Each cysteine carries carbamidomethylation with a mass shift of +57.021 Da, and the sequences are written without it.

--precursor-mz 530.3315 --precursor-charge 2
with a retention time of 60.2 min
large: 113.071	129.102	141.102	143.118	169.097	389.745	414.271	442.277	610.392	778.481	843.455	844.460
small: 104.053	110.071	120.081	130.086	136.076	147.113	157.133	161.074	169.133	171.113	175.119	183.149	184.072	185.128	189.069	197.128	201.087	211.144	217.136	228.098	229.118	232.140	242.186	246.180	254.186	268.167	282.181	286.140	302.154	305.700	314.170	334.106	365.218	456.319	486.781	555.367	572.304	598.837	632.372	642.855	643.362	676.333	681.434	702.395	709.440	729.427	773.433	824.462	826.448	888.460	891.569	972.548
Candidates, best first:
#1 APIPAPVPVAK (confidence 99%)
Calculated mass: 1058.6488 Da
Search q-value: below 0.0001
Species: Bacteroides intestinalis
Observed mass: 1058.648 Da
Order not fixed by the main ion series: A1-P2, P6-V7, P8-A10
Annotation: y1 +K (147.113) | y4 +PVA (414.271) | y6 +PV (610.392) | y6²⁺ (305.700) | y7 +A (681.434) | y8 +P (778.481) | y8²⁺ (389.745) | y9 +I (891.569) | b2 +AP (169.097) | b3 +I (282.181) | y1-H2O (129.102) | y1-NH3 (130.086) | a2 (141.102) | a3 (254.186) | int(PV-CO) (169.133) | int(PI-CO) (183.149) | int(PV) (197.128) | int(PI) (211.144) | int(APV) (268.167) | int(PAPV) (365.218)
Further peaks fit a co-eluting peptide: AVDAM[Oxidation]IPIGR/2 at m/z 529.79, with b2 (171.113) | y1 (175.119) | y2 (232.140) | b3 (286.140) | y4 (442.277) | y6 (702.395) | y7 (773.433) | y8 (888.460)

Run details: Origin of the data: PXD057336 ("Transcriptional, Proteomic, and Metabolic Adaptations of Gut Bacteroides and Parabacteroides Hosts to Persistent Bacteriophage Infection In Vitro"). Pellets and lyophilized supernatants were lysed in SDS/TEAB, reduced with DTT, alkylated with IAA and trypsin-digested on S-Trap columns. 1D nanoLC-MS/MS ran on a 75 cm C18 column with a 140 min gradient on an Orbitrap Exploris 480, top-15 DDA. The protease here was trypsin. MS instrument: Orbitrap Exploris 480 | fragmentation: HCD.